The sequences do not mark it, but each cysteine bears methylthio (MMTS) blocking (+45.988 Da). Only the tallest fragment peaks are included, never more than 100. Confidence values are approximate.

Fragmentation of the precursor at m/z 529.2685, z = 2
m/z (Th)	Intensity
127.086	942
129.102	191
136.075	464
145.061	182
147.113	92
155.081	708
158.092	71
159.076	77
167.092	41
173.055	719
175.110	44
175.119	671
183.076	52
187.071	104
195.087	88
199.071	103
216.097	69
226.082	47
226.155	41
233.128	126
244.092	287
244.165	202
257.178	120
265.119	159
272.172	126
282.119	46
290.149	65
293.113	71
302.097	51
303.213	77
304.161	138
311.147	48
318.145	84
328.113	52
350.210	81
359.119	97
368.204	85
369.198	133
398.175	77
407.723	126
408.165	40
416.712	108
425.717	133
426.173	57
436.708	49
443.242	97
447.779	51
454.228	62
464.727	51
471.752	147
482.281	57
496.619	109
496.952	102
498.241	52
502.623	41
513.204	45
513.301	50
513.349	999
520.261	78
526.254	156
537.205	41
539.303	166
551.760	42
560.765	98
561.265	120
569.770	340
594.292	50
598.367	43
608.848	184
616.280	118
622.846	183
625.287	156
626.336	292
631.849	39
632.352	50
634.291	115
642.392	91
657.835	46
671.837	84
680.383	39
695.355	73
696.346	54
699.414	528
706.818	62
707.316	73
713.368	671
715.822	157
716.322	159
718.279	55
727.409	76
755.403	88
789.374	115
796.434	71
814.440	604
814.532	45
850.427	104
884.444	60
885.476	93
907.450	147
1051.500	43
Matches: {"DGADGEPIKR": "confident, 99%"}
Modifications: none | Theoretical neutral mass: 1056.5200 Da | Precursor mass error: +2.3 ppm | Explained intensity: 35% | Neutral mass: 1056.522 Da | Residues the ladder does not order: P7-I8
Fragment ions:
| m/z | ion |
|---|---|
| 145.061 | a2 |
| 158.092 | y1-NH3 |
| 173.055 | b2 |
| 175.119 | y1 |
| 216.097 | a3 |
| 226.082 | b3-H2O |
| 244.092 | b3 |
| 302.097 | internal DGE |
| 303.213 | y2 |
| 350.210 | y6^2 |
| 359.119 | b4 |
| 407.723 | y7^2 |
| 443.242 | y8^2 |
| 471.752 | y9^2 |
| 513.349 | y4 |
| 520.261 | p-H2O^2 |
| 642.392 | y5 |
| 699.414 | y6 |
| 796.434 | y7-H2O |
| 814.440 | y7 |
| 885.476 | y8 |
Apparently also in the isolation window: GPYESGSGHSSGLGHR [z=3] - b2 155.081, b3 318.145, y3 369.198, y4 482.281, y5 539.303, y6 626.336, y7 713.368, y8 850.427, y9 907.450, y11 1051.500

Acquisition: The origin of the sample is Marchantia polymorpha. The protease here was trypsin. For these measurements the instrument was Orbitrap Exploris 480 and fragmentation was done by HCD.